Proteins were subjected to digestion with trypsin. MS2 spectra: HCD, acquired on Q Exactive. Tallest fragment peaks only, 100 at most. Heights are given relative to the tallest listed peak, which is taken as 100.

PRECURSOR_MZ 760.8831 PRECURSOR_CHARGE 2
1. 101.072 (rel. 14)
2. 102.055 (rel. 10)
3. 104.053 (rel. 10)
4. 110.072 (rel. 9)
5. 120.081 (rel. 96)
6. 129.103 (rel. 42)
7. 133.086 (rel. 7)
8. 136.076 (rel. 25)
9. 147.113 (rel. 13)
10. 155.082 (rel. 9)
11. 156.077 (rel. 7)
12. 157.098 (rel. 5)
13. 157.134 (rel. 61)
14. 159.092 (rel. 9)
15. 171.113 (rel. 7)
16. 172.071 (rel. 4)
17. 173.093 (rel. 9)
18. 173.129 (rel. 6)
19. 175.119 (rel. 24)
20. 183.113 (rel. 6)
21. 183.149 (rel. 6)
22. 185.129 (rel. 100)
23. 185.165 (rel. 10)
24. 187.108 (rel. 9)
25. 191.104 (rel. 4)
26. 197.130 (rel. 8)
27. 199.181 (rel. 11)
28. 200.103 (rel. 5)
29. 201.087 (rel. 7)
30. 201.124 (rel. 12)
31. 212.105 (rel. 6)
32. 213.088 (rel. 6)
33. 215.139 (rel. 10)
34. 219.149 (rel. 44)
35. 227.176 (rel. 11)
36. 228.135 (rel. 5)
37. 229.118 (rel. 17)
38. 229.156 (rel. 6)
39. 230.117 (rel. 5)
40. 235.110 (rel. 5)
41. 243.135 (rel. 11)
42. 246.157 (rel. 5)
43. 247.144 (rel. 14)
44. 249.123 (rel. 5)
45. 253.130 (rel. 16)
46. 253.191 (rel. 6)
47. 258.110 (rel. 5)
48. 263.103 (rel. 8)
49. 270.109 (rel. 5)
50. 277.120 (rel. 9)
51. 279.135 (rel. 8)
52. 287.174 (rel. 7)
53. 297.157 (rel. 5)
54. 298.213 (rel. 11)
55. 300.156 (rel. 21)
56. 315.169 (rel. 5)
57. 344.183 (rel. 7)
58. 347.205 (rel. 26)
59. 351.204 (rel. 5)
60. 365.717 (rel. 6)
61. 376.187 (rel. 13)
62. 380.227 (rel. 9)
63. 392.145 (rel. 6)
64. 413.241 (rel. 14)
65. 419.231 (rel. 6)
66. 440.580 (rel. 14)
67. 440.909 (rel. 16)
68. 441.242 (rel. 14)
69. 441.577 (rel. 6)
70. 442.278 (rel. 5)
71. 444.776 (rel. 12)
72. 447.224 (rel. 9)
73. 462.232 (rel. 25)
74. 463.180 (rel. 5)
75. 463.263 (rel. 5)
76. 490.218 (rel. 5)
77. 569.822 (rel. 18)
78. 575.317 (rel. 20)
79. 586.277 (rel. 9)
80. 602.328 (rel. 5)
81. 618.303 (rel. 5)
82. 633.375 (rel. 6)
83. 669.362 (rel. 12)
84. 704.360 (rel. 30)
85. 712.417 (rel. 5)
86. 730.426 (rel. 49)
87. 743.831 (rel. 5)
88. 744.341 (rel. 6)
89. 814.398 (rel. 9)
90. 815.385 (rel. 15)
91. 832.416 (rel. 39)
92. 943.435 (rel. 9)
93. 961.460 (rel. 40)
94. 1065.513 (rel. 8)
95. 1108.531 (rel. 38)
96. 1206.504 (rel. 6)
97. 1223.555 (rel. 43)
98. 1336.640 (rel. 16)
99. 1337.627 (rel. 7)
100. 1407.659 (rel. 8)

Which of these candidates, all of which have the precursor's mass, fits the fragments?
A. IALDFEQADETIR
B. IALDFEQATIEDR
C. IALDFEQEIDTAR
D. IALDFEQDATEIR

Best fit: C

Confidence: almost certain
Ion assignments: y1 (175.119), y2 (246.157), y3 (347.205), y4 (462.232), y5 (575.317), y6 (704.360), y7 (832.416), y8 (961.460), y9 (1108.531), y10 (1223.555), y11 (1336.640), b2 (185.129), b3 (298.213), b4 (413.241), y7-NH3 (815.385), a2 (157.134), internal TA-H2O (155.082), internal TA (173.093), internal LD-CO (201.124), internal EI-CO (215.139), internal LD (229.118), internal DF-CO (235.110), internal EI (243.135), internal FE-CO (249.123), internal EQ (258.110), internal DF (263.103), internal FE (277.120), internal ALD (300.156), internal LDF (376.187), internal DFE (392.145), internal ALDF (447.224), immonium Q (101.072), immonium E (102.055), immonium F (120.081)